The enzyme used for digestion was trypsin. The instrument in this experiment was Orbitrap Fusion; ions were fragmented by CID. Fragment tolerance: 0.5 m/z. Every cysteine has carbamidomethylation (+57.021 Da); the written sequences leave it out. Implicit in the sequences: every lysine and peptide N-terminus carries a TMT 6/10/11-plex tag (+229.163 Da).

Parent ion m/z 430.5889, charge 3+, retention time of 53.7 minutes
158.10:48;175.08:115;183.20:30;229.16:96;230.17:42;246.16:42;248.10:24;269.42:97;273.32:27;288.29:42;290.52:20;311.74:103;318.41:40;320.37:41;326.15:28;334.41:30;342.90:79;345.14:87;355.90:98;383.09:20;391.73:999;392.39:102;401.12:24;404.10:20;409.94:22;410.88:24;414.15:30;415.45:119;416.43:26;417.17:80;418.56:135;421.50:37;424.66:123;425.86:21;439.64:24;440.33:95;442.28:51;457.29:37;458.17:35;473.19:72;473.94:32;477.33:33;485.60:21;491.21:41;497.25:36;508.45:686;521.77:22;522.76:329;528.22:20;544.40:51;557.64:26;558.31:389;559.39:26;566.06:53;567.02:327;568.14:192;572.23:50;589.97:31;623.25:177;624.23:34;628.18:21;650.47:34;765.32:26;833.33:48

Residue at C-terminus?
Residue: arginine (R).

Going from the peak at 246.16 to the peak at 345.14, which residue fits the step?
The step is 98.98; valine (V) has residue mass 99.07 and matches it.

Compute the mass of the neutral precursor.
Taking the proton mass 1.00728 off the m/z and then multiplying by 3 gives 1288.745 Da.

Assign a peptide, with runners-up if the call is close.
ARPIDYVAR [secure, 99%]

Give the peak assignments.
y1: 175.08
b2^2+ or y2-17: 229.16
y2: 246.16
y3: 345.14
b5^2+: 391.73
y7^2+: 417.17
p-18^3+: 424.66
b2-17: 440.33
b2: 457.29
y4: 508.45
b7^2+: 522.76
b8^2+: 558.31
y5: 623.25
y5 isotope: 624.23
y7: 833.33

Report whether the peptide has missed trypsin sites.
No site was missed.

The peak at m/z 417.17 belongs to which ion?
The ion at m/z 417.17 is y7^2+, corresponding to the last 7 residues (PIDYVAR), charge 2+.

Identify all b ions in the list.
b2, b5, b7 and b8.

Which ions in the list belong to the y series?
y1, y2, y3, y4, y5 and y7.